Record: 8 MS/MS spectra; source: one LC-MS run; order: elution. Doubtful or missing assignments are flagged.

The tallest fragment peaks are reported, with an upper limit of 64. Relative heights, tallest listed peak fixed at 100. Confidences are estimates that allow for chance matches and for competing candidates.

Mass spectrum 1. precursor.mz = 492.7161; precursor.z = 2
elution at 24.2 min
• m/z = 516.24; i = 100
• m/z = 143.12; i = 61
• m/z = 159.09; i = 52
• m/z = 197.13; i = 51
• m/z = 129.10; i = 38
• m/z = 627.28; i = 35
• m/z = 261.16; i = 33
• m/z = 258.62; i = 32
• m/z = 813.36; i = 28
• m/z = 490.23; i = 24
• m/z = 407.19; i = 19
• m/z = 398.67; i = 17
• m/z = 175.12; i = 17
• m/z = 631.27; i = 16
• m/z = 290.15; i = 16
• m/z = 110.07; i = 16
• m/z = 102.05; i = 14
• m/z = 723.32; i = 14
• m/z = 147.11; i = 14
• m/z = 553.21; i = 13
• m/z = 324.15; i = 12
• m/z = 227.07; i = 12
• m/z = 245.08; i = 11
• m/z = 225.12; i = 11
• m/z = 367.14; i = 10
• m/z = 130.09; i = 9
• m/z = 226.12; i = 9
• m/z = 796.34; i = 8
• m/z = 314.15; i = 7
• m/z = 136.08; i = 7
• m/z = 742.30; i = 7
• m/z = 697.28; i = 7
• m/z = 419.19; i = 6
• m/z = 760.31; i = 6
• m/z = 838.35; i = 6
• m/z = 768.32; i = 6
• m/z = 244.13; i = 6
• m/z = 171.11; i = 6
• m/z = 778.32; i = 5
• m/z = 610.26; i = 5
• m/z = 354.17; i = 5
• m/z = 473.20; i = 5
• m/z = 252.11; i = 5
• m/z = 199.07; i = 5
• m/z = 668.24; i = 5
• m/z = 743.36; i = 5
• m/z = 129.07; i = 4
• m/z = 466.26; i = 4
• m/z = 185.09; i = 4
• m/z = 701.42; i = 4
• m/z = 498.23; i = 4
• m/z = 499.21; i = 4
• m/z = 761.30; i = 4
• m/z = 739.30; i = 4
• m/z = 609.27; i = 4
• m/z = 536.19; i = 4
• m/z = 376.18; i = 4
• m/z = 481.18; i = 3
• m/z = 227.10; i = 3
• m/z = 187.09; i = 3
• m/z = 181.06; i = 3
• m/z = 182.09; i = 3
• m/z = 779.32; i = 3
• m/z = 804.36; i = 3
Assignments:
- y1, 175.12
- y2, 290.15
- y3, 419.19
- y4, 516.24
- y4^2, 258.62
- y5, 631.27
- y6, 760.31
- b2, 225.12
- b3, 354.17
- y4-18, 498.23
- y4-17, 499.21
- y6-18, 742.30
- a2, 197.13
- immonium E, 102.05
Leading candidate: (pyro)-EIEDPEDR
Confidence in the match: favoured
Other possibilities: n/a

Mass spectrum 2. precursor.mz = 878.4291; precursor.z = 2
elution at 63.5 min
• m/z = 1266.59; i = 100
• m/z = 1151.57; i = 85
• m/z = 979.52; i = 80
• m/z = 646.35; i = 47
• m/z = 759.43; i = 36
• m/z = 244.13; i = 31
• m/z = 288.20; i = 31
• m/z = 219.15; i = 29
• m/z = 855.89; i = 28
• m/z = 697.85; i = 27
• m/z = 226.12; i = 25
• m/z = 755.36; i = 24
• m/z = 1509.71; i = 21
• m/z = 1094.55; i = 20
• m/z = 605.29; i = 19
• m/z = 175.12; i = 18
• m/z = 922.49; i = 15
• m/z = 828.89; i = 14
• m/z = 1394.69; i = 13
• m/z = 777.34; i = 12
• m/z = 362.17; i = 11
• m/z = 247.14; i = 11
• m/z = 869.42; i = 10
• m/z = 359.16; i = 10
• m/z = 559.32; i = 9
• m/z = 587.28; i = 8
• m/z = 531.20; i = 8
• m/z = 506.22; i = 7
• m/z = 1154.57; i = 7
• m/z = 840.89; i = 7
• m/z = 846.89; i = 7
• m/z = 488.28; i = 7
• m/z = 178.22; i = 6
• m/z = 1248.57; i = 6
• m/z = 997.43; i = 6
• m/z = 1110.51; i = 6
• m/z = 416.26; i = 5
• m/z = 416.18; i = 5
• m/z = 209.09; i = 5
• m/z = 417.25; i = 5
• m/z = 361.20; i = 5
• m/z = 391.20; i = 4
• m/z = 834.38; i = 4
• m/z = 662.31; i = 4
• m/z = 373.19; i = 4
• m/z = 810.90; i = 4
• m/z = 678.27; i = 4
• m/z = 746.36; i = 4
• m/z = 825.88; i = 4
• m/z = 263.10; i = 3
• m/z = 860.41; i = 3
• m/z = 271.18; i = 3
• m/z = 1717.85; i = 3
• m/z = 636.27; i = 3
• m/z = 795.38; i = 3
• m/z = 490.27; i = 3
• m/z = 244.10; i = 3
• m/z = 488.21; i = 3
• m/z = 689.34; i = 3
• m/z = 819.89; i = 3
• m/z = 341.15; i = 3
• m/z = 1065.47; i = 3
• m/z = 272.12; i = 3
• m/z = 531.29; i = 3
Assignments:
- y1, 175.12
- y2, 288.20
- y4, 488.28
- y5, 559.32
- y6, 646.35
- y7, 759.43
- y8, 922.49
- y9, 979.52
- y10, 1094.55
- y11, 1151.57
- y12, 1266.59
- y13, 1394.69
- y13^2, 697.85
- y14, 1509.71
- y14^2, 755.36
- y15^2, 828.89
- b2, 247.14
- b3, 362.17
- b4, 490.27
- b5, 605.29
- b6, 662.31
- b7, 777.34
- b9, 997.43
- b10, 1110.51
- y2-17, 271.18
- y12-18, 1248.57
- y13-17^2, 689.34
- y14-18^2, 746.36
- y15-18^2, 819.89
- b5-18, 587.28
- a2, 219.15
- parent-18^2, 869.42
- int DK, 244.13
- int FD, 263.10
- int AAE, 272.12
- int DKD, 359.16
- int FDK, 391.20
- int DKDG, 416.18
- int FDKD, 506.22
Leading candidate: VFDKDGN(deam)GYISAAELR
Confidence in the match: secure
Other possibilities: n/a
Mods: deamidation on N7
Formula: C77H118N20O27
Precursor error: -2.2 ppm
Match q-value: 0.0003
Organism: Homo sapiens

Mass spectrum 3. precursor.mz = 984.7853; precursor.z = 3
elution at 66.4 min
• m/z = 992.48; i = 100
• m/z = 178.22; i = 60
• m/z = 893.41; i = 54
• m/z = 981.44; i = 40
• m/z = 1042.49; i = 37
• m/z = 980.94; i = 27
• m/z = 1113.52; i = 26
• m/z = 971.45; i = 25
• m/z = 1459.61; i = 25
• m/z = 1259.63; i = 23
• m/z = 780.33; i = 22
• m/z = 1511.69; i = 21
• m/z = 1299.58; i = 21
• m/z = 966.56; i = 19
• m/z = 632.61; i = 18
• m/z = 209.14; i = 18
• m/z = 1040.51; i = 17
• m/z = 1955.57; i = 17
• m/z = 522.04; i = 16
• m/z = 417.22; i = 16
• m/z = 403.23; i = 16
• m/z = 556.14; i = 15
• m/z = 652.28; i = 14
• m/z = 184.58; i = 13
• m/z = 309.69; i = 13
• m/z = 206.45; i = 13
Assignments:
- y4, 417.22
- y9, 971.45
- y10, 1042.49
- y11, 1113.52
- y13, 1299.58
- y14, 1459.61
- y19^2, 980.94
- b6, 652.28
- b7, 780.33
- b8, 893.41
- b9, 992.48
- b12, 1259.63
- a2, 209.14
- y19^2 isotope, 981.44
Leading candidate: HVN(deam)GQDQIVPGLYAC(cam)GEAAC(cam)ASVHGANR
Confidence in the match: favoured
Other possibilities: n/a

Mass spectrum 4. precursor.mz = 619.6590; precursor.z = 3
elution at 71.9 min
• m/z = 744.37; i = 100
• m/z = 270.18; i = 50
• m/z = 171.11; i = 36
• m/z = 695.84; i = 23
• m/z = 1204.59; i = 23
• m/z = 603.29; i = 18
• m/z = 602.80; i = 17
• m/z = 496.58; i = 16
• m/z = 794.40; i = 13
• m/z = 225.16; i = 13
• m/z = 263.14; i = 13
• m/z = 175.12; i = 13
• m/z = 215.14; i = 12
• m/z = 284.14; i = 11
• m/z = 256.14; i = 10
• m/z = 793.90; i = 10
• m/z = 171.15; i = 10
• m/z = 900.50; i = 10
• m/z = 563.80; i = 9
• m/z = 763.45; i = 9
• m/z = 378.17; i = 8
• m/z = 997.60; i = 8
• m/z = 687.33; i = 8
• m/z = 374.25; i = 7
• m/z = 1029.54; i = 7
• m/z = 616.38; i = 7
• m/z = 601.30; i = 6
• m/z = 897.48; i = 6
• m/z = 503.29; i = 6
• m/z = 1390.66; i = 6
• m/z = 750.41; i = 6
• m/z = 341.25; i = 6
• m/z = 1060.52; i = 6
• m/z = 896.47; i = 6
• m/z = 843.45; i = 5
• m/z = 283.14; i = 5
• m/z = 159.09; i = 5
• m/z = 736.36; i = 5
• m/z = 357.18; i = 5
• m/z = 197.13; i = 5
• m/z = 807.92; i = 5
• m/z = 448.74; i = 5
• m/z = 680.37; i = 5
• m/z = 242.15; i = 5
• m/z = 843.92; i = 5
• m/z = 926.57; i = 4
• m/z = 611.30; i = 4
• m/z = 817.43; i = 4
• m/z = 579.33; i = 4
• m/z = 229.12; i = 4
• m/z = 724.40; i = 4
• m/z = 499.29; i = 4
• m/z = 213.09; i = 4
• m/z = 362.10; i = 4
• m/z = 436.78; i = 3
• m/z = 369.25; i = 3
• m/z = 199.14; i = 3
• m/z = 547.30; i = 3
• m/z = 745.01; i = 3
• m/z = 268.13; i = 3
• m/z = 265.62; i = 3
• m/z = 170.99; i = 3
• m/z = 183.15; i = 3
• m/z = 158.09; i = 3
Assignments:
- y1, 175.12
- y3, 374.25
- y4, 503.29
- y5, 616.38
- y6, 763.45
- y7, 900.50
- y10, 1204.59
- y10^2, 602.80
- y11, 1390.66
- y11^2, 695.84
- y12^2, 744.37
- y13^2, 793.90
- b2, 171.11
- b3, 270.18
- b4, 369.25
- y1-17, 158.09
- y11-17^2, 687.33
- a4, 341.25
- int VV-28, 171.15
- int VP, 197.13
- int VV, 199.14
- int PW-28, 256.14
- int PW, 284.14
- immonium W, 159.09
- y10^2 isotope, 603.29
- y13^2 isotope, 794.40
Leading candidate: AVVVPWGSC(cam)HFLEKAR as its M+1 isotope
Confidence in the match: secure
Other possibilities: n/a
Mods: carbamidomethylation on C9
Formula: C85H130N24O21S
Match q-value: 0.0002
Organism: Homo sapiens

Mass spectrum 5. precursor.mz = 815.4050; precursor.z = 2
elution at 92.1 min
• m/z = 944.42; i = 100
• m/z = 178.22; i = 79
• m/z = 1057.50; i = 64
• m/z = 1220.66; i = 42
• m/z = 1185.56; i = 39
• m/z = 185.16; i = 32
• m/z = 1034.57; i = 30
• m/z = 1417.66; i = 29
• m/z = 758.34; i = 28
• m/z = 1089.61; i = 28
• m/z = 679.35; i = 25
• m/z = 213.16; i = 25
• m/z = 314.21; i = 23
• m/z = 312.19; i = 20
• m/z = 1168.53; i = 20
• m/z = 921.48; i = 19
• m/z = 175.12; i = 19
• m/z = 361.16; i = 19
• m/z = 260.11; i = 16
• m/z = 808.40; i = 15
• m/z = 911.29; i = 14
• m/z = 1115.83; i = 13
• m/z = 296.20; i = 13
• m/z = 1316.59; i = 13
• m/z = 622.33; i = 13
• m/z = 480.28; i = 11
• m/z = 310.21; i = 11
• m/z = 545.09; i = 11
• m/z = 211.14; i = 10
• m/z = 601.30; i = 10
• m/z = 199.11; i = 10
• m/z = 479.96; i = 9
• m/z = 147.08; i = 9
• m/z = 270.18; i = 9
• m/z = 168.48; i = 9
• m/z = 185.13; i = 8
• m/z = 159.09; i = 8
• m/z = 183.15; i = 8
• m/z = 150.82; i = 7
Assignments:
- y1, 175.12
- y7, 758.34
- y8, 944.42
- y9, 1057.50
- y10, 1185.56
- y11, 1316.59
- y12, 1417.66
- b2, 213.16
- b3, 314.21
- y10-17, 1168.53
- b3-18, 296.20
- a2, 185.16
- int MQ, 260.11
- int TMQ, 361.16
- immonium W, 159.09
Leading candidate: LVTMQIWD(-h2o)TAGQER
Confidence in the match: uncertain
Other possibilities: LVTMQIWDT(-h2o)AGQER (outside chance); LVTMQIWDTAGQE(-h2o)R (outside chance)
Positional isomers that this scan does not fully resolve.
Organism: Homo sapiens

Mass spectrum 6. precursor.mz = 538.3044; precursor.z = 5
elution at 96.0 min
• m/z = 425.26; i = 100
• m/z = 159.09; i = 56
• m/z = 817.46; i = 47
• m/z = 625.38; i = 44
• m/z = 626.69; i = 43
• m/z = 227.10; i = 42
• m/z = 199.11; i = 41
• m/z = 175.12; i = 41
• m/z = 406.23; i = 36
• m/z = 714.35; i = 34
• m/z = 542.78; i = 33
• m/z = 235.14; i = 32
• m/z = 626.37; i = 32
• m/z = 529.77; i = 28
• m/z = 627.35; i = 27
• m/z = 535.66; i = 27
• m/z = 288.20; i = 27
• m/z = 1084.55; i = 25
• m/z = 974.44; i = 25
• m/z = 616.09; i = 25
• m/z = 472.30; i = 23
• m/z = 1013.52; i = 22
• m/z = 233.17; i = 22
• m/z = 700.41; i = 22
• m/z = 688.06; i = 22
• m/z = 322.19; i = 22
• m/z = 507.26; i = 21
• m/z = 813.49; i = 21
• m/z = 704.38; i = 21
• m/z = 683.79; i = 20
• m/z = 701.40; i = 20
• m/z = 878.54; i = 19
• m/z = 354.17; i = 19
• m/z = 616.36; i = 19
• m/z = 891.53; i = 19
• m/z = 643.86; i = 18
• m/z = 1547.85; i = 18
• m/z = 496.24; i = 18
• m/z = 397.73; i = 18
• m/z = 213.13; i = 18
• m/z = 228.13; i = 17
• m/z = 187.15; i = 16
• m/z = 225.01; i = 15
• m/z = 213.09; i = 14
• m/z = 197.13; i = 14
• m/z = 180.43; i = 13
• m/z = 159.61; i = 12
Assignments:
- y1, 175.12
- y2, 288.20
- y3, 425.26
- y3^2, 213.13
- y5, 625.38
- y6^2, 406.23
- y8, 1013.52
- y8^2, 507.26
- y9, 1084.55
- y9^2, 542.78
- b2, 227.10
- b5-18, 496.24
- a2, 199.11
- immonium W, 159.09
Leading candidate: PETSVLVLRKPGINVASDWSIHLR
Confidence in the match: probable
Other possibilities: n/a
Mods: none
Formula: C121H199N35O34
Precursor error: -2.3 ppm
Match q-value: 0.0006
Organism: Homo sapiens

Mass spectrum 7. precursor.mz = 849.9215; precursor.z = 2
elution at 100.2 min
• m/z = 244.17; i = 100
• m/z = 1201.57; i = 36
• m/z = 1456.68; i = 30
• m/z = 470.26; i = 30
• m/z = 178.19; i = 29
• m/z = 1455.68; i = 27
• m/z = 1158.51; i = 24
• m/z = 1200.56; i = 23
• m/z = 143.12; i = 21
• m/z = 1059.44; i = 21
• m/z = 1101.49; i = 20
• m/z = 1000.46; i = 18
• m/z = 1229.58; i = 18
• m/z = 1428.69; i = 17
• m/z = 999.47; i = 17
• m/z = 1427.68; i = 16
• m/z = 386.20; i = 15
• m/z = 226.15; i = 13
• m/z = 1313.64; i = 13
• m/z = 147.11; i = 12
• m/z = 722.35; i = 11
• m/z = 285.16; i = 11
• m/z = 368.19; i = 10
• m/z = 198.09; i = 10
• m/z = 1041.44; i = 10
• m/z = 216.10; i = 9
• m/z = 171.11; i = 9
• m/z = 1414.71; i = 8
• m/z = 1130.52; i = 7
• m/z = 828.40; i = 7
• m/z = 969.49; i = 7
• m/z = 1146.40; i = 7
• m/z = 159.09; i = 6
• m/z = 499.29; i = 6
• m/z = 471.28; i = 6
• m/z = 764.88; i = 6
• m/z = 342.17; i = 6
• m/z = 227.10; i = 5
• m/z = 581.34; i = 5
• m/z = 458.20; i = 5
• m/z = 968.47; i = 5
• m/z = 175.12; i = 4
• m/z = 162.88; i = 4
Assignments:
- y1, 147.11
- y2, 244.17
- y4, 470.26
- y9, 1101.49
- y10, 1200.56
- y11, 1313.64
- y13^2, 764.88
- b2, 171.11
- b3, 285.16
- b4, 386.20
- b5, 499.29
- b9, 999.47
- b10, 1130.52
- b11, 1229.58
- b13, 1455.68
- y2-18, 226.15
- b4-18, 368.19
- a2, 143.12
- a13, 1427.68
- int NT-18, 198.09
- int NT, 216.10
- int PE, 227.10
- a13 isotope, 1428.69
- b13 isotope, 1456.68
Leading candidate: GINTLVTYDMVPEPK with a sodium ion in place of a proton (+21.982 Da); the site is not settled
Confidence in the match: probable
Other possibilities: n/a
Organism: Homo sapiens

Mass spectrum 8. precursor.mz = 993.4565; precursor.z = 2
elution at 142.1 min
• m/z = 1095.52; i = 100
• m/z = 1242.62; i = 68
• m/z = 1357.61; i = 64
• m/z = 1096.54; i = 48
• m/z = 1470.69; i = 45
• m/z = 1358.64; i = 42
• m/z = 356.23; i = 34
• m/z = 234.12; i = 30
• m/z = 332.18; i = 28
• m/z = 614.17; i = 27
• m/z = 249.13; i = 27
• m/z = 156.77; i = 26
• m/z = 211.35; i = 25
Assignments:
- y9, 1095.52
- y10, 1242.62
- y11, 1357.61
- y12, 1470.69
Leading candidate: ADGNGTIDFPEFLTMMAR
Confidence in the match: uncertain
Other possibilities: n/a

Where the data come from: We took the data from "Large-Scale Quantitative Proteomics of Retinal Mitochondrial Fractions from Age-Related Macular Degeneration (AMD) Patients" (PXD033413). Origin (species): Homo sapiens. Sample conditions: material: retinal pigment epithelium, organelle-enriched fraction; clinical group: no AMD (Minnesota Grading System stage 1). The proteins were cleaved with trypsin. Instrument used: Orbitrap Fusion Lumos.